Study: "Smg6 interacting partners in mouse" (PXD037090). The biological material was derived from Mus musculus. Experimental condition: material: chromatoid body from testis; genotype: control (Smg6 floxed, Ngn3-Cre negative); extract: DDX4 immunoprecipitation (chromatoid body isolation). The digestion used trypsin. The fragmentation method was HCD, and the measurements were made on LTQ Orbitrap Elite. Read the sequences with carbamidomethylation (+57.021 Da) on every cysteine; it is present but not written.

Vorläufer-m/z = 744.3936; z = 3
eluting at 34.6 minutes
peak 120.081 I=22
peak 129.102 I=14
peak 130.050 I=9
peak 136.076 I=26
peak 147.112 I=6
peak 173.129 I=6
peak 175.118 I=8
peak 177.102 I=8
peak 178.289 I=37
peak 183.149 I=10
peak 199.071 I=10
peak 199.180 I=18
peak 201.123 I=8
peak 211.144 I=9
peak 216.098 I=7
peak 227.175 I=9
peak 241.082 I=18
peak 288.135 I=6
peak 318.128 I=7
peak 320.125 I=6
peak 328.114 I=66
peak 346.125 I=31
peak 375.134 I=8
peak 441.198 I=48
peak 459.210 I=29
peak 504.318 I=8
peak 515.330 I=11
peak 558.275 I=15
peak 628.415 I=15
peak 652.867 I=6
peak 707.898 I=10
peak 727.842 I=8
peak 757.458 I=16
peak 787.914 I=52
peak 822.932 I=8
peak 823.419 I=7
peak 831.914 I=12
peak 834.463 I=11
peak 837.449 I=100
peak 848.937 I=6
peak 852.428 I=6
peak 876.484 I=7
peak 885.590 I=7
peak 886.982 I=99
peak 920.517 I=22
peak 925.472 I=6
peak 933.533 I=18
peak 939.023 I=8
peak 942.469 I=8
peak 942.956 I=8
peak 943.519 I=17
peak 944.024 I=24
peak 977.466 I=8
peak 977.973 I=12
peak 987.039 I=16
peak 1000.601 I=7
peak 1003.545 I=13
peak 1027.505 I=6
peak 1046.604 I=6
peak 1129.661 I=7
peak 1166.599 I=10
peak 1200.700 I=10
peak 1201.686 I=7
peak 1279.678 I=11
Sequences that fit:
1. (+42.01)-SESLVVCDVAEDLVEKLRK (confident, 99%)
Mods: acetylation on the N-terminus
Elemental formula: C95H163N25O34S
Matched intensity: 58%
Neutral mass: 2230.159 Da
Interpreted peaks:
y_1-H2O	129.102
b_1	130.050
y_1	147.112
int. SL-CO	173.129
int. SL	201.123
b_2-H2O	241.082
a_3	318.128
b_3-H2O	328.114
b_3	346.125
int. VCD	375.134
b_4-H2O	441.198
b_4	459.210
b_5	558.275
y_12++	707.898
y_13++	787.914
y_14++	837.449
y_7	885.590
y_15++	886.982
y_16++	943.519
y_16++ isotope	944.024
y_17++	987.039
y_8	1000.601
y_9	1129.661
y_10	1200.700